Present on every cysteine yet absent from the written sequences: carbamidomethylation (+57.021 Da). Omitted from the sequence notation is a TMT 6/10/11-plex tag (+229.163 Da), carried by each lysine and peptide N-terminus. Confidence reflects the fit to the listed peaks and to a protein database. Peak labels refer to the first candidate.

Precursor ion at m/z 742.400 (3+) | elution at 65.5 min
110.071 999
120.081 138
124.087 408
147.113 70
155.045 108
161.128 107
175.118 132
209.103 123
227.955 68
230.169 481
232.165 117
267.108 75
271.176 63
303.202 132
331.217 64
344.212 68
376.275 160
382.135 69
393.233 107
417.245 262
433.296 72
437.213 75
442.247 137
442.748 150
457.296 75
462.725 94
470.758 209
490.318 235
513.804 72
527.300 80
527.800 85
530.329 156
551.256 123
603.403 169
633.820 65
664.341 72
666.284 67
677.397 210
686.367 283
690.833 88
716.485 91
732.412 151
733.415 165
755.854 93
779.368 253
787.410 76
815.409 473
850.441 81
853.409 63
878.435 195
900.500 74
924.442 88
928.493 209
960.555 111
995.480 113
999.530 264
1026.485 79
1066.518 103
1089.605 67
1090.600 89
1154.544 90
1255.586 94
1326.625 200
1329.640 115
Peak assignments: imm. H 110.07, whole tag 230.17, b1 344.21, y1 376.28, internal-HQ[+0.9840]D 382.14, b2 457.30, y2 490.32, y3 603.40, b4 686.37, b10++ 690.83, y4 716.49, a5 787.41, b5 815.41, a6 900.50, b6 928.49, y6 960.56, b7 999.53, y7 1089.61, y7 isotope 1090.60
First choice: NLNDEIAHQ[+0.9840]DELINK [almost certain, 98%]
Chemical formula: C90[13C]8H159N23[15N]2O33
Calculated mass: 2224.1741 Da
Matched intensity: 43%
Bonds covered: 13 of 14
Neutral mass: 2224.178 Da
Order taken from the database: N3-D4

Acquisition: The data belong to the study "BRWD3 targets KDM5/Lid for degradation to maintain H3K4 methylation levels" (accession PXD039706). The sample was prepared from Drosophila melanogaster. Recorded for this sample: material: embryos; time: 18-24 h after egg laying; extract: anti-HA immunoprecipitation; mixed conditions: BRWD3-HA IP and Oregon-R control IP, 3 replicates each. Proteins were subjected to digestion with trypsin. Acquisition: HCD on Orbitrap Fusion.